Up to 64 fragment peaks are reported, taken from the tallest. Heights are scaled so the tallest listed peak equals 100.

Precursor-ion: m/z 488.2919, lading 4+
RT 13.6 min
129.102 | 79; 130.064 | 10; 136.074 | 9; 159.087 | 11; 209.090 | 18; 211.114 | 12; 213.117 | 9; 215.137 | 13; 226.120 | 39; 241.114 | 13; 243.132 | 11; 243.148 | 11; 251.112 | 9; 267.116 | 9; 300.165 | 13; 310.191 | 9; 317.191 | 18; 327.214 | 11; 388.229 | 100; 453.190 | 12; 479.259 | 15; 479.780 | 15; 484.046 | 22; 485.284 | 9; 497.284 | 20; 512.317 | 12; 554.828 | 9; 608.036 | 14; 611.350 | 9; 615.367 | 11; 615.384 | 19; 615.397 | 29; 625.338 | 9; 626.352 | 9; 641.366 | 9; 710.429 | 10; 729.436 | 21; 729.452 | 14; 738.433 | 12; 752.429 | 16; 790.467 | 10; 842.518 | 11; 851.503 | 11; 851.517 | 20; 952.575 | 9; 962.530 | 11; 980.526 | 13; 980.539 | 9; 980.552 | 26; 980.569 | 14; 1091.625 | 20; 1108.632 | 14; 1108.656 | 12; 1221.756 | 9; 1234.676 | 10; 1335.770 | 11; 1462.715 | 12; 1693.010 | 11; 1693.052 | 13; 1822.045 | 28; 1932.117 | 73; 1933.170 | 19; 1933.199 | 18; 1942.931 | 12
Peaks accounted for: y3 +RAA = 317.19, y4 +A = 388.23, y6 +KV = 615.40, y7 +N = 729.44, y8 +L = 842.52, y14++ = 790.47, y15 +L = 1693.01, y16 +E = 1822.05, y16+++ = 608.04, b8+++ = 327.21, b9 +E = 1108.63, b9++ = 554.83, b10 +L = 1221.76, b10++ = 611.35, b11 +N = 1335.77, y3-NH3 = 300.17, b2-NH3 = 241.11, b6-NH3 = 752.43, b9-NH3 = 1091.63, parent-NH3++++ = 484.05, internal LIER = 512.32
Proposed peptide: KELIERIPELNKVARAA
Confidence: 99%
Calculated mass: 1949.1422 Da | Precursor mass error: -1.9 ppm | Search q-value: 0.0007 | Taxon: Homo sapiens | Observed mass: 1949.138 Da | Order taken from the database: I4-P8, K12-V13, R15-A17

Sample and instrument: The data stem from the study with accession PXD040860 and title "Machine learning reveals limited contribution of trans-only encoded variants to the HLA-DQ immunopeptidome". Sample source (organism): Homo sapiens. Sample conditions: run type: fraction series; strain: IHW09060; material: HLA-homozygous B lymphoblastoid cells; medium: RPMI with 15% fetal bovine serum and sodium pyruvate; extract: HLA-DQ-bound peptides (SPVL3 antibody affinity eluate); fraction: RP-HPLC fraction 21. There was no protease digestion in this experiment. Instrument for these spectra: TripleTOF 5600.